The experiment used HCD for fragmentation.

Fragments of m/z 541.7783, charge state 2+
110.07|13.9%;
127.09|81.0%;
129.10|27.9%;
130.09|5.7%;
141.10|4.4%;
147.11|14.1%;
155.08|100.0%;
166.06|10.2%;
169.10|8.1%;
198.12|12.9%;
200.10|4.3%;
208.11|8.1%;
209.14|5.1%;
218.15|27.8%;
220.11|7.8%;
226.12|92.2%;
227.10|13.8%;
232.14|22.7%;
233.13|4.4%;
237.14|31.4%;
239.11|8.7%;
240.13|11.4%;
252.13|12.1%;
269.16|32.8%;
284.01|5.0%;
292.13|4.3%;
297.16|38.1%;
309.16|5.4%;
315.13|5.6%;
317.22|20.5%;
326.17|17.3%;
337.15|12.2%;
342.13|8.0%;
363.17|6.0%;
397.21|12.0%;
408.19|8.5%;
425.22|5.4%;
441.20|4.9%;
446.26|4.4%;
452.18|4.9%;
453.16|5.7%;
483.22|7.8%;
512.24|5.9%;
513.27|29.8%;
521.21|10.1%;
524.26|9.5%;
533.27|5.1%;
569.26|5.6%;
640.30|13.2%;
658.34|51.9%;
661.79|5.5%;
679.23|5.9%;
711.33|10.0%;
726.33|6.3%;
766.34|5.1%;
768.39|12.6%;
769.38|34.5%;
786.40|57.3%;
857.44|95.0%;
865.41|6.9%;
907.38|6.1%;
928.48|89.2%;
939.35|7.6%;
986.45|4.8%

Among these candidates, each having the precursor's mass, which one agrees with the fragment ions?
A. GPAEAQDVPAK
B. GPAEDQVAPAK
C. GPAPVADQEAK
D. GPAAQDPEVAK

Answer D: GPAAQDPEVAK.

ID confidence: 0.98
Peak annotations: 147.11 = y1, 218.15 = y2, 317.22 = y3, 446.26 = y4, 658.34 = y6, 786.40 = y7, 857.44 = y8, 928.48 = y9, 513.27 = y10^2+, 155.08 = b2, 226.12 = b3, 297.16 = b4, 425.22 = b5, 766.34 = b8, 865.41 = b9, 129.10 = y1-H2O, 130.09 = y1-NH3, 768.39 = y7-H2O, 769.38 = y7-NH3, 208.11 = b3-H2O, 408.19 = b5-NH3, 127.09 = a2, 198.12 = a3, 269.16 = a4, 533.27 = prec-NH3^2+, 141.10 = internal-PA-CO, 169.10 = internal-PA, 200.10 = internal-AQ, 227.10 = internal-PE, 240.13 = internal-PAA, 315.13 = internal-AQD, 326.17 = internal-PEV, 342.13 = internal-DPE, 397.21 = internal-PEVA, 441.20 = internal-DPEV, 483.22 = internal-PAAQD